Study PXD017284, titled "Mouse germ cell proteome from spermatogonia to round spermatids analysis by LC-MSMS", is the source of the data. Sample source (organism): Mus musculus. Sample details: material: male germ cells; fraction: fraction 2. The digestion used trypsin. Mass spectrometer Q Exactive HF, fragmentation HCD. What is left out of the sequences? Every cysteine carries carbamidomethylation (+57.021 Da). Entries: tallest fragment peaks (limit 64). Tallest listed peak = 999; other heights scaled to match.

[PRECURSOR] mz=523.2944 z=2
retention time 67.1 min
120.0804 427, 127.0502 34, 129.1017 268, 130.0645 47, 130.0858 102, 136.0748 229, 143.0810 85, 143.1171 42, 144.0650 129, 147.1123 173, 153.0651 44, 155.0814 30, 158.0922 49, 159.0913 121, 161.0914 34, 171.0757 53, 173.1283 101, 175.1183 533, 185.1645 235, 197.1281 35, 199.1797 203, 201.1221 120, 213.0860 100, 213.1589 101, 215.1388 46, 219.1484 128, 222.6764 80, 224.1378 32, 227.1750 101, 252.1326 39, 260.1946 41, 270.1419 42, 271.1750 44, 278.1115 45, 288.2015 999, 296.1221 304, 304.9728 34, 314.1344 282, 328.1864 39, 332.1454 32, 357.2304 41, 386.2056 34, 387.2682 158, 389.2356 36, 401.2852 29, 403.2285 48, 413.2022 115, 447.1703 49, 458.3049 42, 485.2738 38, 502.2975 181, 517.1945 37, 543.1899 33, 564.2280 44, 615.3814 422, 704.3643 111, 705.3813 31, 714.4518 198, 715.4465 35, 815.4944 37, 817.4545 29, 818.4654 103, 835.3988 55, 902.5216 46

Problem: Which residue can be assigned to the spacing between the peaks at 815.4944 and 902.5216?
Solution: Gap of 87.0272 observed, consistent with residue mass 87.0320 for serine (S).

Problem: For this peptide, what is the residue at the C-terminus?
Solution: Arginine, R.

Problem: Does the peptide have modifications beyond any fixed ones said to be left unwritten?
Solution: Yes: acetylation on the N-terminus.

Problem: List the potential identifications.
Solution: [Acetyl]-TSTVLVDIR - 0.99

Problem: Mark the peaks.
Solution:
- 288.2015: y2
- 175.1183: y1
- 615.3814: y5
- 314.1344: b3-H2O
- 185.1645: internal VL-CO
- 714.4518: y6
- 502.2975: y4
- 144.0650: b1
- 201.1221: internal TV
- 413.2022: b4-H2O
- 173.1283: internal TV-CO
- 213.1589: internal VL
- 213.0860: b2-H2O
- 158.0922: y1-NH3
- 403.2285: y3
- 902.5216: y8
- 271.1750: y2-NH3
- 328.1864: internal LVD
- 485.2738: y4-NH3
- 815.4944: y7
- 386.2056: y3-NH3
- 332.1454: b3